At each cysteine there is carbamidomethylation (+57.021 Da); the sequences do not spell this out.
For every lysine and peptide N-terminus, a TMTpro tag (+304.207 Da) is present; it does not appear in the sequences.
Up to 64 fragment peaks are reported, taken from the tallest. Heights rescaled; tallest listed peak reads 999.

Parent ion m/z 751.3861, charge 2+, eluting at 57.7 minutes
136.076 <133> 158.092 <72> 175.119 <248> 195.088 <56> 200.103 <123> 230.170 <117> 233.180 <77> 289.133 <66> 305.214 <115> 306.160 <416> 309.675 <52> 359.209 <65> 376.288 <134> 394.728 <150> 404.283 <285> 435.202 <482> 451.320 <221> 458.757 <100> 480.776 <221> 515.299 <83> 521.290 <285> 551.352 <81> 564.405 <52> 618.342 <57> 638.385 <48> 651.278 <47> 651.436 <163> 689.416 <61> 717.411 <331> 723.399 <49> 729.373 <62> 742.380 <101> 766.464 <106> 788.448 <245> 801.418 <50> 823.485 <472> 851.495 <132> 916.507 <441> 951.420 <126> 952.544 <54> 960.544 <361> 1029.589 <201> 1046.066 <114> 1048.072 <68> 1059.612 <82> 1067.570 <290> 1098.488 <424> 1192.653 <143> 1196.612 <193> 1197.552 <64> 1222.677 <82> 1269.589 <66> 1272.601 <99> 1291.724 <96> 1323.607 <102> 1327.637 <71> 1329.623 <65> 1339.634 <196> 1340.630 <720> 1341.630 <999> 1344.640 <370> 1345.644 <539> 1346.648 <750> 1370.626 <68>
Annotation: 158.09 = y1-17, 175.12 = y1, 289.13 = y2-17, 305.21 = tag ion, 306.16 = y2, 376.29 = a1, 404.28 = b1, 435.20 = y3, 551.35 = b2, 638.39 = b3, 651.28 = y5, 742.38 = prec-18^2+, 851.50 = b5, 951.42 = y8, 952.54 = b6, 1067.57 = b7, 1098.49 = y9, 1196.61 = b8
Suggested sequence: VFSNVTDEMR
Est. probability: 99%
PTMs: only the fixed ones; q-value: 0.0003; Observed mass: 1500.758 Da; Residues whose order the peaks leave open: N4-V5

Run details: Sampled organism(s): Mus musculus. Recorded for this sample: extract: streptavidin-enriched biotinylated proteins; fraction: fraction 5. Protein cleavage by trypsin. The experiment used HCD for fragmentation.